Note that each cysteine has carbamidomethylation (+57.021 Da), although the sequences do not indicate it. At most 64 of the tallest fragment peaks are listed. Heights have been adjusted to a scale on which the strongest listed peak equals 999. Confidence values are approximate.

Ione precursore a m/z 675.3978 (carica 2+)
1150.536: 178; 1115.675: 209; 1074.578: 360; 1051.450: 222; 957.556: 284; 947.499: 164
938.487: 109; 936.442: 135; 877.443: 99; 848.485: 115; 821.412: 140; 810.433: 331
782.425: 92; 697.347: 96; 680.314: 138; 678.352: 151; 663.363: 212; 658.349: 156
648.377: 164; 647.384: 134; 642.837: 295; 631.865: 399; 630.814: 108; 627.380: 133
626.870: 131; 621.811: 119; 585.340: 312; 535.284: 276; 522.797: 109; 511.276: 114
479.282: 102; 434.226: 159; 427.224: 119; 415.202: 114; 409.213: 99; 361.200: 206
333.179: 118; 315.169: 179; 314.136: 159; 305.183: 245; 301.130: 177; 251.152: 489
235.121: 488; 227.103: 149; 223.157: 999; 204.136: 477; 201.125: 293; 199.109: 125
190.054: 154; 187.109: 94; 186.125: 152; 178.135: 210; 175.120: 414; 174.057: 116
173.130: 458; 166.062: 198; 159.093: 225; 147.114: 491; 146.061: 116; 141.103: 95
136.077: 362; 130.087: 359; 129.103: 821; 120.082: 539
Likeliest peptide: PHGTLEVVLVSAK, 90%
Calculated mass: 1348.7715 Da; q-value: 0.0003; Precursor neutral mass: 1348.781 Da; Order not fixed by the main ion series: G3-V10, S11-A12
What each peak is: y1 147.114, y3 305.183, y11 1115.675, y12^2 626.870, b2 235.121, y1-H2O 129.103, y1-NH3 130.087, y2-NH3 201.125

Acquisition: Species of origin: Arabidopsis thaliana. Conditions of this sample: strain: Col-0; genotype: wild type; material: seedlings (cotyledons); treatment: lincomycin; time: 6 days after sowing; extract: soluble protein fraction. Cleaved with trypsin. Mass spectrometer used: Q Exactive.